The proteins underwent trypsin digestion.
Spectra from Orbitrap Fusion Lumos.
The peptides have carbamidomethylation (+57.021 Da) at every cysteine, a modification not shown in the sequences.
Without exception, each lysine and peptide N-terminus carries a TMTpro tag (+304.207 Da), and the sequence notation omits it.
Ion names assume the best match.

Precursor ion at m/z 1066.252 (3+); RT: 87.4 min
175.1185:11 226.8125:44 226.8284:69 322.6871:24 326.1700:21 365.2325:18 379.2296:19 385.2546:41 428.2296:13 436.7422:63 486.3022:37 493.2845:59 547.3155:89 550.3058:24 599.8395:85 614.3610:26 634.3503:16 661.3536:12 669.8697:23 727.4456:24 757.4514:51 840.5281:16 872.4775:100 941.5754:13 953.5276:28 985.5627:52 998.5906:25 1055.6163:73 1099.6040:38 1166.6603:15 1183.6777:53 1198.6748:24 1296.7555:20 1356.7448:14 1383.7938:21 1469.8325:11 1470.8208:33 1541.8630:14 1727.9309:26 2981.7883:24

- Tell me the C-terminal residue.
  R, arginine.

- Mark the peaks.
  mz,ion
175.1185,y1 +R
385.2546,y3 +PL
486.3022,y4 +T
614.3610,y5 +Q
727.4456,y6 +L
840.5281,y7 +L
941.5754,y8 +T
998.5906,y9 +G
1055.6163,y10 +G
1183.6777,y11 +Q
1296.7555,y12 +L
1383.7938,y13 +S
1470.8208,y14 +S
1541.8630,y15 +A
1727.9309,y17 +GE
547.3155,b3 +AGN
757.4514,b5 +PI
872.4775,b6 +D
985.5627,b7 +I
1099.6040,b8 +N
1198.6748,b9 +V
1356.7448,b11 +SA
1469.8325,b12 +I
1166.6603,y11-NH3
326.1700,internal PID

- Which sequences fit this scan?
  AGNPIDINVSAIGEASSLQGGTLLQTPLR 99%